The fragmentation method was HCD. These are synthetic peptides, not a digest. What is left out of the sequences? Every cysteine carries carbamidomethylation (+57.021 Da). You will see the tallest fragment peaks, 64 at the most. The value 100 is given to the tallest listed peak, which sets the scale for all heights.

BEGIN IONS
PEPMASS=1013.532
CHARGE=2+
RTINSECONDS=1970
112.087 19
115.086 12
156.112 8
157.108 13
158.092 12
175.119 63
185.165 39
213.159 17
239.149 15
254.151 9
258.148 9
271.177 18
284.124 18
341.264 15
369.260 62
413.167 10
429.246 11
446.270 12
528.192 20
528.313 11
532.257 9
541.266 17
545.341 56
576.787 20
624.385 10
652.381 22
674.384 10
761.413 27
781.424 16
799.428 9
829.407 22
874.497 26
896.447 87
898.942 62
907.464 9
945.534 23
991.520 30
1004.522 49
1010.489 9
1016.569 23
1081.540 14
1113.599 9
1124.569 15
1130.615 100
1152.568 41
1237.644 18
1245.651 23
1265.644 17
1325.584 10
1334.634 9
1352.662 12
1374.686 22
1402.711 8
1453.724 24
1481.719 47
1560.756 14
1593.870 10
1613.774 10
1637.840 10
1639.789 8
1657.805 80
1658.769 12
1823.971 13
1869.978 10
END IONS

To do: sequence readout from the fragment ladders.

The neutral mass of the precursor (m/z 1013.532, 2+) is 2025.049 Da.

Reading from the C-terminal end, the y series starts at water plus a proton (19.018):
y1 175.119: +156.101 = R
y? 446.270: +271.151 = residues left unassigned
y? 545.341: +99.071 = V
y? 674.384: +129.043 = E
y? 761.413: +87.029 = S
y? 874.497: +113.084 = L/I
y? 945.534: +71.037 = A
y? 1016.569: +71.035 = A
y? 1130.615: +114.046 = N
y? 1245.651: +115.036 = D
y? 1374.686: +129.035 = E
y? 1560.756: +186.070 = a gap that fits W, or A + D, or E + G (order open)
y? 1657.805: +97.049 = P
From the last y ion to the whole peptide (MH+): 368.25 = residues left unassigned

b ladder, read from the N-terminal end, beginning with a proton (1.007):
b2 213.159: +212.152 = a gap that fits L/I + V (order open)
b3 369.260: +156.101 = R
b? 652.381: +283.121 = a gap that fits P + W (order open)
b? 781.424: +129.043 = E
b? 896.447: +115.023 = D
b? 1010.489: +114.042 = N
b? 1081.540: +71.051 = A
b? 1152.568: +71.028 = A
b? 1265.644: +113.076 = L/I
b? 1352.662: +87.018 = S
b? 1481.719: +129.057 = E

So far the sequence reads <gap 212.152>RP<gap 186.070>EDNAALSEV<gap 271.151>R, with masses in place of the unread parts. Mass does not tell L from I, so L stands for either.

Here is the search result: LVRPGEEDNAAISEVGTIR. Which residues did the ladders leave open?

212.152 Da is LV, whose residues add up to 212.152.
186.070 Da is GE, whose residues add up to 186.064.
271.151 Da is GTI, whose residues add up to 271.153.
Calculated mass 2025.049 Da; observed 2025.049 Da.

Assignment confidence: secure
Annotation:
| m/z | ion |
|---|---|
| 112.087 | imm. R-NH3 |
| 157.108 | y1-H2O |
| 158.092 | y1-NH3 |
| 175.119 | y1 |
| 185.165 | a2 |
| 213.159 | b2 |
| 271.177 | y2-NH3 |
| 284.124 | int(PGE) |
| 341.264 | a3 |
| 369.260 | b3 |
| 413.167 | int(PGEE) |
| 429.246 | y4-NH3 |
| 446.270 | y4 |
| 528.192 | int(PGEED) |
| 528.313 | y5-NH3 |
| 532.257 | b10-H2O^2 |
| 541.266 | b10^2 |
| 545.341 | y5 |
| 576.787 | b11^2 |
| 624.385 | a6 |
| 652.381 | b6 |
| 674.384 | y6 |
| 761.413 | y7 |
| 781.424 | b7 |
| 829.407 | y16^2 |
| 874.497 | y8 |
| 896.447 | b8 |
| 898.942 | y17-NH3^2 |
| 907.464 | y17^2 |
| 945.534 | y9 |
| 1004.522 | prec-H2O^2 |
| 1010.489 | b9 |
| 1016.569 | y10 |
| 1081.540 | b10 |
| 1113.599 | y11-NH3 |
| 1124.569 | a11 |
| 1130.615 | y11 |
| 1152.568 | b11 |
| 1245.651 | y12 |
| 1265.644 | b12 |
| 1352.662 | b13 |
| 1374.686 | y13 |
| 1453.724 | a14 |
| 1481.719 | b14 |
| 1560.756 | y15 |
| 1637.840 | b16 |
| 1639.789 | y16-H2O |
| 1657.805 | y16 |